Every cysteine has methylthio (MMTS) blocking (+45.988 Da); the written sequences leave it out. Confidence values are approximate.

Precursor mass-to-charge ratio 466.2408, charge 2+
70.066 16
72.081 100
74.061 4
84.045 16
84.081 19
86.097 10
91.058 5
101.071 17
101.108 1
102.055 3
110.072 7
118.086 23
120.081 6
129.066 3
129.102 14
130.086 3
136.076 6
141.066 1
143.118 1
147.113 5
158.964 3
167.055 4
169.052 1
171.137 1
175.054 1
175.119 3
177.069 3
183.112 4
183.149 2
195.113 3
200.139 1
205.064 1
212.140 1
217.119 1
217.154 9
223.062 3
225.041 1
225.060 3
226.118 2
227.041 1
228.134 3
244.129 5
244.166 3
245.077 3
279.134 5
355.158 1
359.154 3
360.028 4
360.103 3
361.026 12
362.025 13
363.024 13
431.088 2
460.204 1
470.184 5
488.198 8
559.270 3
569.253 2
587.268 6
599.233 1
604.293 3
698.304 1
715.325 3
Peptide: KDDEVQVV - 99%
Formula: C39H66N10O16 | Calculated monoisotopic mass: 930.4658 Da | Matched intensity: 57% | Bond coverage: 6 of 7 | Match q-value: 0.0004 | Cleavage: one end was not made by the enzyme | Order not fixed by the main ion series: K1-D2
Fragment matches:
m/z 118.09: y1
m/z 217.15: y2
m/z 244.13: b2
m/z 359.15: b3
m/z 488.20: b4
m/z 587.27: b5
m/z 715.33: b6
m/z 226.12: b2-18
m/z 470.18: b4-18
m/z 569.25: b5-18
m/z 698.30: b6-17
m/z 101.11: a1
m/z 460.20: a4
m/z 559.27: a5
m/z 200.14: internal VQ-28
m/z 228.13: internal VQ
m/z 245.08: internal DE
m/z 360.10: internal DDE
m/z 72.08: imm(V)
m/z 84.05: imm(E-18)
m/z 84.08: imm(K-17)
m/z 101.07: imm(Q)
m/z 102.06: imm(E)

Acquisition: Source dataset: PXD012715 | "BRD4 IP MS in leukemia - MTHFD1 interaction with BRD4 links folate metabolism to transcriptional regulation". The specimen is from Homo sapiens. Sample details: material: nuclear extract of leukemia cells; treatment: anti-BRD4 pull-down; extract: BRD4 immunopurification, on-bead digest. Digestion: trypsin. Data were collected with HCD fragmentation on Q Exactive.